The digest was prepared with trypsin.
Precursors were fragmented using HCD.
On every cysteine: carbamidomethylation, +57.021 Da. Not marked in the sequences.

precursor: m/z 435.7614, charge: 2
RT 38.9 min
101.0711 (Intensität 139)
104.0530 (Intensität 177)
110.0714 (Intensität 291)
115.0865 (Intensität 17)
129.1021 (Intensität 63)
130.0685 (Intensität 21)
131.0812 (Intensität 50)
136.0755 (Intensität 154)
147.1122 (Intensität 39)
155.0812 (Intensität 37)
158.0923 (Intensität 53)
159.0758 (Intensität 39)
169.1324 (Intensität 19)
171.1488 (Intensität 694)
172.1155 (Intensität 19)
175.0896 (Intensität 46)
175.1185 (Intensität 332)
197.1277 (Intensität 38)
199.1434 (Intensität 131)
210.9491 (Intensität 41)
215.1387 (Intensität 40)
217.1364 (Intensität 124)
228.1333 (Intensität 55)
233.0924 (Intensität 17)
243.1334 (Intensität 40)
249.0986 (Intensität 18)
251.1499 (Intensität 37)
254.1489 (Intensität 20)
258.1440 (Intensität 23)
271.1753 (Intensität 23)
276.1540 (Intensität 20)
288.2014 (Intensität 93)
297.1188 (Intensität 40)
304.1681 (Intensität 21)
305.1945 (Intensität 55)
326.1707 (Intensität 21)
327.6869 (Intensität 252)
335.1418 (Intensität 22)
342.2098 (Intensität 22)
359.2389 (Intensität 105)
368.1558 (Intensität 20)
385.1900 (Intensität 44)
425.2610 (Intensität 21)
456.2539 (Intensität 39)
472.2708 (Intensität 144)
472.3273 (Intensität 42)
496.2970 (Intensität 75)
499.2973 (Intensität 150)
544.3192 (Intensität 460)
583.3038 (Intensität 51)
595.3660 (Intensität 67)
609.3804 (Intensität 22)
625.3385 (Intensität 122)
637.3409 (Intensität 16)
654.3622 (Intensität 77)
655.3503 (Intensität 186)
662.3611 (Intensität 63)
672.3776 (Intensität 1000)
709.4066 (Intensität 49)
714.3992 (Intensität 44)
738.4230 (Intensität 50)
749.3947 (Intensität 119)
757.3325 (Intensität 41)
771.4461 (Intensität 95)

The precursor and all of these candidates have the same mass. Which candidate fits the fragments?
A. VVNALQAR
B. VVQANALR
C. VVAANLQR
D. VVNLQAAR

VVQANALR, labeled B. Matched ions (b and y): 4 for A, 7 for B, 4 for C and 4 for D.

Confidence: 99%
Matched peaks: 101.07 -> imm Q, 158.09 -> y1-17, 171.15 -> a2, 175.12 -> y1, 199.14 -> b2, 228.13 -> internal-VQ, 271.18 -> y2-17, 288.20 -> y2, 342.21 -> y3-17, 359.24 -> y3, 456.25 -> y4-17, 544.32 -> y5, 655.35 -> y6-17, 672.38 -> y6, 771.45 -> y7